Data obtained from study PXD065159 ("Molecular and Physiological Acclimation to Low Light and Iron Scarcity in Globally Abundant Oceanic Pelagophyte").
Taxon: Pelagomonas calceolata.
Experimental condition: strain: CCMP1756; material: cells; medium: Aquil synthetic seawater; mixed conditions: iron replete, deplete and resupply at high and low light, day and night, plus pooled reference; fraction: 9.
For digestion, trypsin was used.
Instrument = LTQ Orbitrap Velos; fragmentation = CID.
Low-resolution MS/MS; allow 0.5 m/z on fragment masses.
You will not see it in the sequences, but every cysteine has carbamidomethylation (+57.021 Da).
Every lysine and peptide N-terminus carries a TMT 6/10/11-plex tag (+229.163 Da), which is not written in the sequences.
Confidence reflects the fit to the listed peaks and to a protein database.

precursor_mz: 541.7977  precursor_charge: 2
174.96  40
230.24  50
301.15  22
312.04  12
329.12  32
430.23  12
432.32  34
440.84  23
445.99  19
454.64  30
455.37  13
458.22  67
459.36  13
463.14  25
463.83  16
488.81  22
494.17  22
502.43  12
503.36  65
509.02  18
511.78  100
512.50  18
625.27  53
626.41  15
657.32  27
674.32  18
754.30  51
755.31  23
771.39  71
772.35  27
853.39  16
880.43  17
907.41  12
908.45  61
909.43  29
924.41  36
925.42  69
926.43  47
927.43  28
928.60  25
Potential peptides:
- VEAQNHR, 95%
PTMs: only the fixed ones
Monoisotopic mass: 1081.5831 Da
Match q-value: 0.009
Peak annotations: 174.96 (y1), 312.04 (y2), 625.27 (y5), 754.30 (y6), 329.12 (b1), 458.22 (b2), 657.32 (b4), 771.39 (b5), 908.45 (b6), 301.15 (a1), 430.23 (a2), 880.43 (a6), 459.36 (b2 M+1), 626.41 (y5 M+1), 755.31 (y6 M+1), 772.35 (b5 M+1), 909.43 (b6 M+1)